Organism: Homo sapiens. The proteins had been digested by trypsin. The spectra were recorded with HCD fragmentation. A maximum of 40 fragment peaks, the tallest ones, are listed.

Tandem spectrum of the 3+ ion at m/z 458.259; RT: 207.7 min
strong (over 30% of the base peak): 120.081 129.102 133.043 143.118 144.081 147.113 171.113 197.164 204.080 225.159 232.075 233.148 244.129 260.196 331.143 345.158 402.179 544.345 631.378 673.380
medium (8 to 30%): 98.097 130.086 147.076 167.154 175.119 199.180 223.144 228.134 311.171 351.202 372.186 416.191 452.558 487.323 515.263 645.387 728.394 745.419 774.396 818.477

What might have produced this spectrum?
1. AVC(+57.02)ALLNSGGGIIK (very strong)

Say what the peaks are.
129.102 is y1-H2O; 130.086 is y1-NH3; 133.043 is immonium C(cam); 143.118 is a2; 147.113 is y1; 171.113 is b2; 228.134 is internal-GGI; 260.196 is y2; 331.143 is b3; 345.158 is internal-C(+57.02)AL; 372.186 is internal-LNSG; 402.179 is b4; 487.323 is y5; 515.263 is b5; 544.345 is y6; 631.378 is y7; 728.394 is y8-NH3; 745.419 is y8

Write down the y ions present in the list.
y1, y2, y5, y6, y7 and y8.